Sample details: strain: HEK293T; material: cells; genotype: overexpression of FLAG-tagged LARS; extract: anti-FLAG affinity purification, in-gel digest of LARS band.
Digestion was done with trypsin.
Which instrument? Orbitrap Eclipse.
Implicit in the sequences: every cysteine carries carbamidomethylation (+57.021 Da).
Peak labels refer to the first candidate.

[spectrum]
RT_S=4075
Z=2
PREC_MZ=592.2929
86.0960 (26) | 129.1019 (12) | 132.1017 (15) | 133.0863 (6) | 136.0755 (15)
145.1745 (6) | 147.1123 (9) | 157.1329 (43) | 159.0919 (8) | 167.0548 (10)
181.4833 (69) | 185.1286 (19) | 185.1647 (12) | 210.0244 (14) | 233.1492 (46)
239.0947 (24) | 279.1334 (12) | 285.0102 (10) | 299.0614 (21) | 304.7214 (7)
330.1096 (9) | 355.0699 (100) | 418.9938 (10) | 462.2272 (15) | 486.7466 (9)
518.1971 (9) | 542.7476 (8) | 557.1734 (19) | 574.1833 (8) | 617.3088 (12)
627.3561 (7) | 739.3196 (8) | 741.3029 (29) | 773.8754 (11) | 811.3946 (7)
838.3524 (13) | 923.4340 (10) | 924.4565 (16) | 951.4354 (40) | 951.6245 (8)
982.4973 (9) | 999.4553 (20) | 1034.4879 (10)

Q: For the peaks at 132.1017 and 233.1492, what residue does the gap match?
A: The interval measures 101.0475 and matches threonine (T), residue mass 101.0477.

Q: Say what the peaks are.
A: 132.1017 -> y1, 233.1492 -> y2, 999.4553 -> y9, 185.1286 -> b2, 741.3029 -> b7, 838.3524 -> b8, 951.4354 -> b9, 157.1329 -> a2, 923.4340 -> a9, 86.0960 -> imm(L/I)

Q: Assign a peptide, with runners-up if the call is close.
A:
1) ALGSDHCPITL: high, 99%